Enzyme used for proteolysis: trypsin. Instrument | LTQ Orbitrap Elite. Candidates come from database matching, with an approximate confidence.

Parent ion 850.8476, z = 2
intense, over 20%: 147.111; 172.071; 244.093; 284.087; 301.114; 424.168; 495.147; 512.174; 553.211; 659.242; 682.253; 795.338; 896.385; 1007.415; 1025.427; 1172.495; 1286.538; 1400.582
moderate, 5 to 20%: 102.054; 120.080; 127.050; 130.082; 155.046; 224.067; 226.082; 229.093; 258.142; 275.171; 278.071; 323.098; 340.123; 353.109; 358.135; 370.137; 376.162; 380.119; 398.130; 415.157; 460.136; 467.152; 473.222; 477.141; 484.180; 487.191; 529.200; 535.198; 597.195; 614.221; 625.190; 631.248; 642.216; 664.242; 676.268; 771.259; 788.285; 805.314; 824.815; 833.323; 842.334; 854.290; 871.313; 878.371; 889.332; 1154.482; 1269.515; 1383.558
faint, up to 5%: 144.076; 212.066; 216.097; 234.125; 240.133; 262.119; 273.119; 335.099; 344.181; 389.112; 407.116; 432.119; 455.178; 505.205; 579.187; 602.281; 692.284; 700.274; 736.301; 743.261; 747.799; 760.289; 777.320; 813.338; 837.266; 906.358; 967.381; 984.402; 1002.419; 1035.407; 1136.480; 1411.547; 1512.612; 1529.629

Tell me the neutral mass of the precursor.
It is 1699.681 Da, since (m/z − 1.00728) × 2 gives that value.

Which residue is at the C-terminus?
The residue is lysine (K).

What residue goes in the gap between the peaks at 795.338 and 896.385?
A gap of 101.047 fits threonine (T), residue mass 101.048.

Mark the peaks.
147.111 y1 +K; 275.171 y2 +Q; 424.168 y3 +C[Methylthio]; 553.211 y4 +E; 682.253 y5 +E; 795.338 y6 +I; 896.385 y7 +T; 1025.427 y8 +E; 1172.495 y9 +F; 1286.538 y10 +N; 1400.582 y11 +N; 1529.629 y12 +E; 172.071 b2 +GN; 301.114 b3 +E; 415.157 b4 +N; 529.200 b5 +N; 676.268 b6 +F; 805.314 b7 +E; 906.358 b8 +T; 258.142 y2-NH3; 535.198 y4-H2O; 664.242 y5-H2O; 777.320 y6-H2O; 878.371 y7-H2O; 1007.415 y8-H2O; 1154.482 y9-H2O; 1269.515 y10-NH3; 1383.558 y11-NH3; 692.284 y11-NH3^2; 813.338 y13-H2O^2; 155.046 b2-NH3; 284.087 b3-NH3; 398.130 b4-NH3; 512.174 b5-NH3; 659.242 b6-NH3; 788.285 b7-NH3; 889.332 b8-NH3; 1002.419 b9-NH3; 144.076 a2; 273.119 a3; 842.334 parent-NH3^2; 216.097 internal NE-CO; 226.082 internal NE-H2O; 229.093 internal NN; 234.125 internal NF-CO; 244.093 internal NE; 262.119 internal NF; 340.123 internal NEN-H2O; 344.181 internal ETI; 358.135 internal NEN; 376.162 internal NNF; 473.222 internal ETIE; 505.205 internal ENNF; 102.054 immonium E; 120.080 immonium F

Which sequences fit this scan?
  GNENNFETIEEC[Methylthio]QK (firm, 99%)